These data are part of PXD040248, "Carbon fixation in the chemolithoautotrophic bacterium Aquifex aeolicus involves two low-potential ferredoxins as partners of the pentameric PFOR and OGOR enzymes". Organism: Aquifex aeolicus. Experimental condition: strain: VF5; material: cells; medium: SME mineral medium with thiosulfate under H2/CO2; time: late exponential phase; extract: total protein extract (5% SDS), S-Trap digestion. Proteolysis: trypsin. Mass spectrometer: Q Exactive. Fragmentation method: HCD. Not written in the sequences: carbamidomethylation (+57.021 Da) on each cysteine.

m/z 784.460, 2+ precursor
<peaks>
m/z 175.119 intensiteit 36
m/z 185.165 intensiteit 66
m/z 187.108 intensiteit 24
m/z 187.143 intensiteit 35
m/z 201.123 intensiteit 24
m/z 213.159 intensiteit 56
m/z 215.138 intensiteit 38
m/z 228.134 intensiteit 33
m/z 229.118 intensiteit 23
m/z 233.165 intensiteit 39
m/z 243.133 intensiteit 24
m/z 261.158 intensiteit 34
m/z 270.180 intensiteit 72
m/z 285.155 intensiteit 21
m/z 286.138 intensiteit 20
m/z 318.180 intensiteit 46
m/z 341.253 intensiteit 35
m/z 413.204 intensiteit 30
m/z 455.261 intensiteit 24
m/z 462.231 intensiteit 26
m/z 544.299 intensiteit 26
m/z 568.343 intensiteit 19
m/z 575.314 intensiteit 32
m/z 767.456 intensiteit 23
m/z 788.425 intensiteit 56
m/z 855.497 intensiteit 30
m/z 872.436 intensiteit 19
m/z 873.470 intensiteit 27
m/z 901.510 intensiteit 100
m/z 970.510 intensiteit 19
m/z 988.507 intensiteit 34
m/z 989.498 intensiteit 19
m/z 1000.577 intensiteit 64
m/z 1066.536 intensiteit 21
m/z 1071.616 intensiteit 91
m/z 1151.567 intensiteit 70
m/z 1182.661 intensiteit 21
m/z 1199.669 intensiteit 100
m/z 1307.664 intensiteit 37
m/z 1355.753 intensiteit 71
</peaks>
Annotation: 175.119 y1+ +R; 462.231 y4+ +TGE; 575.314 y5+ +I; 788.425 y7+ +NV; 901.510 y8+ +L; 1000.577 y9+ +V; 1071.616 y10+ +A; 1199.669 y11+ +Q; 1355.753 y13+ +GV; 213.159 b2+ +IV; 270.180 b3+ +G; 568.343 b6+ +VQA; 185.165 a2+; 187.143 internal IT-CO; 215.138 internal IT; 228.134 internal VQ; 285.155 internal GVQ
Candidates, best first:
- IVGVQAVLNVITGER [very high]
PTMs: none
Molecular formula: C69H122N20O21
Theoretical neutral mass: 1566.9093 Da
Matched intensity: 58%
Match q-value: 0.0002
Protein match: Pyruvate carboxylase c-terminal domain (pycA, O67484)
Location: 368-382
Termini: one end was not made by the enzyme
Residues the ladder does not order: I1-V2, N9-V10, T12-E14